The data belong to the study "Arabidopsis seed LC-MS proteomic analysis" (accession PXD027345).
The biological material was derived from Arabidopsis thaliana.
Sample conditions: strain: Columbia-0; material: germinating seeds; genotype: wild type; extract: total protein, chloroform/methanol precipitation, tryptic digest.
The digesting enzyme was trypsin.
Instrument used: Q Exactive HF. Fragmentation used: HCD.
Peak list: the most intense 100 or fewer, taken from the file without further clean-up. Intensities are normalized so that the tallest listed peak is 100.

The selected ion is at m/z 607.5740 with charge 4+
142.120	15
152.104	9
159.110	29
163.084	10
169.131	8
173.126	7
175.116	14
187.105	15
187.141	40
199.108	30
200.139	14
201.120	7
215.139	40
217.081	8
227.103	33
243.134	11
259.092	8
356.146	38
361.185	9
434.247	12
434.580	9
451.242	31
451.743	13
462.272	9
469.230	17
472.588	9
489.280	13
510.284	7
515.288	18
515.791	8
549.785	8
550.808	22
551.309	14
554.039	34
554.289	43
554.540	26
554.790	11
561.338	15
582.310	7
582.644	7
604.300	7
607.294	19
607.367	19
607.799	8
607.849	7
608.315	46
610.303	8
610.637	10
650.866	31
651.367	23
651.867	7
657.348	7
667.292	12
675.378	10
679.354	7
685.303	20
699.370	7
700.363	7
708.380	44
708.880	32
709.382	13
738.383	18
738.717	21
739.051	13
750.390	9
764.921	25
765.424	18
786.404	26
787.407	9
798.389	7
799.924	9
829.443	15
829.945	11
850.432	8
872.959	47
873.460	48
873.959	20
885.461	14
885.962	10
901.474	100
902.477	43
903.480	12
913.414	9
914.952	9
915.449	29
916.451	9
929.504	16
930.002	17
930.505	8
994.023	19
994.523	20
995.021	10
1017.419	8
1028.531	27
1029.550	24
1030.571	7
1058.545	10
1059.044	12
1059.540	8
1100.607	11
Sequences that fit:
* LTPEEISELDSLAKPESVKGER (prob. 0.99)
PTMs: none
Precursor mass error: +5.3 ppm
Bonds covered: 15 of 21
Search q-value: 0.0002
Source protein: Probable aldo-keto reductase 2 (AGD2, Q84M96)
Peak assignments: 199.108 is int TP, 200.139 is int AK, 215.139 is b(2), 217.081 is int SE, 227.103 is int PE, 243.134 is int EI, 259.092 is int EE, 356.146 is int PEE, 361.185 is y(3), 434.247 is y(12)³⁺, 434.580 is y(12)³⁺ 13C, 451.242 is y(8)²⁺, 451.743 is y(8)²⁺ 13C, 469.230 is int PEEI, 472.588 is y(13)³⁺, 489.280 is y(4), 510.284 is y(14)³⁺, 515.288 is y(9)²⁺, 515.791 is y(9)²⁺ 13C, 550.808 is y(10)²⁺, 551.309 is y(10)²⁺ 13C, 554.039 is y(20)⁴⁺, 554.289 is y(20)⁴⁺ 13C, 554.540 is y(20)⁴⁺ 13C2, 554.790 is y(20)⁴⁺ 13C3, 582.310 is y(16)³⁺, 582.644 is y(16)³⁺ 13C, 650.866 is y(12)²⁺, 651.367 is y(12)²⁺ 13C, 651.867 is y(12)²⁺ 13C2, 675.378 is y(6), 685.303 is int PEEISE, 699.370 is y(13)-H2O²⁺, 708.380 is y(13)²⁺, 708.880 is y(13)²⁺ 13C, 709.382 is y(13)²⁺ 13C2, 738.383 is y(20)³⁺, 738.717 is y(20)³⁺ 13C, 739.051 is y(20)³⁺ 13C2, 764.921 is y(14)²⁺, 765.424 is y(14)²⁺ 13C, 829.443 is y(15)²⁺, 829.945 is y(15)²⁺ 13C, 872.959 is y(16)²⁺, 873.460 is y(16)²⁺ 13C, 873.959 is y(16)²⁺ 13C2, 901.474 is y(8), 902.477 is y(8) 13C, 903.480 is y(8) 13C2, 929.504 is y(17)²⁺, 930.002 is y(17)²⁺ 13C, 930.505 is y(17)²⁺ 13C2, 994.023 is y(18)²⁺, 994.523 is y(18)²⁺ 13C, 995.021 is y(18)²⁺ 13C2, 1058.545 is y(19)²⁺, 1059.044 is y(19)²⁺ 13C, 1059.540 is y(19)²⁺ 13C2, 1100.607 is y(10)